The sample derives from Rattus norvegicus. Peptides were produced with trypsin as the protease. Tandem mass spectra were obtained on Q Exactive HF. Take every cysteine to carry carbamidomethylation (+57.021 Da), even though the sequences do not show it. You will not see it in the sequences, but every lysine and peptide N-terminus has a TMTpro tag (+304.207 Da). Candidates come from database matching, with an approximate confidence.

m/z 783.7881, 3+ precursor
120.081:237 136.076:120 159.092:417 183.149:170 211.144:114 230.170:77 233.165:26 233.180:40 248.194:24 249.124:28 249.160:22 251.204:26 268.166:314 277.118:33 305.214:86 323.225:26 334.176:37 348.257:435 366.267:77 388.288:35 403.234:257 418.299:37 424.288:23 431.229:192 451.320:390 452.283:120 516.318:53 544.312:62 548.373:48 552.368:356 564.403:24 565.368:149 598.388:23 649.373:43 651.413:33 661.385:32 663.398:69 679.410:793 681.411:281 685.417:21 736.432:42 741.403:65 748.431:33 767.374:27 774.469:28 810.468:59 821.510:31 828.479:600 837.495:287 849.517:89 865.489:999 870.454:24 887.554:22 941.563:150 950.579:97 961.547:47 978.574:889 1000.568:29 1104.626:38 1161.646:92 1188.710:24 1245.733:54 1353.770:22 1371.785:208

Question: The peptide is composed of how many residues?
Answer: The peptide has 14 residues.

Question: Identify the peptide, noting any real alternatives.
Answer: FLNWIPLGYIFETK
P(correct): 0.99

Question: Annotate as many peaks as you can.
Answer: b4 at 865.49; b5 at 978.57; b3 at 679.41; y4 at 828.48; imm. W at 159.09; y1 at 451.32; y2 at 552.37; internal PLG at 268.17; a4 at 837.50; y3 at 681.41; imm. F at 120.08; y9 at 1371.79; internal PLGY at 431.23; internal IP-CO at 183.15; y5 at 941.56; b2 at 565.37; imm. Y at 136.08; b1 at 452.28; internal IP at 211.14; a5 at 950.58; y7 at 1161.65; whole tag at 305.21; y3-H2O at 663.40; internal PLGYI at 544.31; y4-H2O at 810.47; b8 at 1245.73; b5-NH3 at 961.55; y6 at 1104.63; internal LGY at 334.18; a3 at 651.41; internal FE at 277.12; internal FE-CO at 249.12; b7 at 1188.71; a1 at 424.29; y9-H2O at 1353.77

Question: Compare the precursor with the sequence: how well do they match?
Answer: Calc. m/z 783.7883, error -0.2 ppm.

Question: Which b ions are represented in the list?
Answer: b1, b2, b3, b4, b5, b7 and b8.

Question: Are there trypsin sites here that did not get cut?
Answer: Count: 0.

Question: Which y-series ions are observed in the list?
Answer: y1, y2, y3, y4, y5, y6, y7 and y9.